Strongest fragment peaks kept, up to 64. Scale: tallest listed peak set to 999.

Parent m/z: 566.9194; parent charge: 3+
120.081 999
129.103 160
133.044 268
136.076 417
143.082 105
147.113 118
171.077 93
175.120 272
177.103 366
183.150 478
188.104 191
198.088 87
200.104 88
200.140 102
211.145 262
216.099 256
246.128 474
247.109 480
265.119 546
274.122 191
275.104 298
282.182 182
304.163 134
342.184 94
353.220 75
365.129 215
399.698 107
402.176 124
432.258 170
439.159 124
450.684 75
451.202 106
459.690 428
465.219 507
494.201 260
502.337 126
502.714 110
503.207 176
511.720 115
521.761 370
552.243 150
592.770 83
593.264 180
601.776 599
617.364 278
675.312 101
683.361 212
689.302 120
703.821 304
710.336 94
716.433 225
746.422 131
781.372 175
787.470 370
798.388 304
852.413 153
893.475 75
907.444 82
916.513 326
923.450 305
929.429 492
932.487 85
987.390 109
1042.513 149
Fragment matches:
- y1+ +R, 175.120
- y2+ +E, 304.163
- y3+ +K, 432.258
- y5+ +NH, 683.361
- y5++, 342.184
- y6+ +D, 798.388
- y6++, 399.698
- y7+ +M, 929.429
- y7++, 465.219
- y8+ +I, 1042.513
- y8++, 521.761
- y9++ +C[Carbamidomethyl], 601.776
- y10++ +F, 675.312
- y11++ +G, 703.821
- y9-H2O++, 592.770
- y9-NH3++, 593.264
- b2-H2O+, 275.104
- a2+, 265.119
- internal-C[Carbamidomethyl]I-CO, 246.128
- internal-C[Carbamidomethyl]I, 274.122
- internal-GFC[Carbamidomethyl], 365.129
- imm F, 120.081
- imm C(cam), 133.044
- imm Y, 136.076
First choice: EYGFC[Carbamidomethyl]IMDNHKER
Confidence in the match: very high, 99%
Close rivals: none in contention
Chemical formula: C72H107N21O23S2
Theoretical neutral mass: 1697.7290 Da
Precursor mass error: +4.3 ppm
Cleavages seen: 10 of 12
Protein: DNA topoisomerase 1 (TOP1, P11387)
Species: Homo sapiens

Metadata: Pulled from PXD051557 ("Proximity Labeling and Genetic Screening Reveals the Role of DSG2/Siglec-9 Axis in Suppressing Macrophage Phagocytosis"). The sample was obtained from Homo sapiens. Experimental condition: strain: A375 melanoma cell line; material: cells; extract: streptavidin enrichment of biotinylated proteins. Protein digestion was performed with trypsin. Measured on Q Exactive (HCD).